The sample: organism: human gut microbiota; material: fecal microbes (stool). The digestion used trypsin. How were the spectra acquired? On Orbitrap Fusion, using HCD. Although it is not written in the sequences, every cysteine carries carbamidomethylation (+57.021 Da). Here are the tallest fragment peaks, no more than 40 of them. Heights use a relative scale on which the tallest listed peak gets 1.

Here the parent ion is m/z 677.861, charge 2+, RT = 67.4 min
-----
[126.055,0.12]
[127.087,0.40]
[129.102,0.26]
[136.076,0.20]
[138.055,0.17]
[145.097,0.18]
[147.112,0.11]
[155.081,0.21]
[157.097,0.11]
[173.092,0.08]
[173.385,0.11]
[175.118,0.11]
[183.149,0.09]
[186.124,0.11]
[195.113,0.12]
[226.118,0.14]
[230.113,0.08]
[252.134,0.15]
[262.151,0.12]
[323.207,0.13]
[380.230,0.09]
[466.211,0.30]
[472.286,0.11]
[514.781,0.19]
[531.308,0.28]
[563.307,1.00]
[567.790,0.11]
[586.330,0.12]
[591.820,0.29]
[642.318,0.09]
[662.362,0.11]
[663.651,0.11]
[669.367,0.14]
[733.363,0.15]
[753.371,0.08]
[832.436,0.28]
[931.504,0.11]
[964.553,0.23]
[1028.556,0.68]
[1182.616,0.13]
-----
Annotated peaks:
* 563.307 = y10^2+
* 1028.556 = y9
* 591.820 = y11^2+
* 531.308 = y10-CH4SO^2+
* 832.436 = y7
* 964.553 = y9-CH4SO
* 155.081 = b2-H2O
* 514.781 = y9^2+
* 145.097 = a2
* 252.134 = int. GPP
* 733.363 = y6
* 669.367 = y6-CH4SO
* 226.118 = int. AGP
* 1182.616 = y11
* 262.151 = y2
* 195.113 = int. PP
* 586.330 = y5
* 472.286 = y4
* 931.504 = y8
* 175.118 = y1
* 230.113 = b3
* 173.092 = b2
Best candidate: TAGPPVVM[Oxidation]NPISR 99%
Modifications: oxidation on M8; Formula: C58H99N17O18S; Cleavages seen: 10 of 12; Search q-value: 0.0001; Observed mass: 1353.707 Da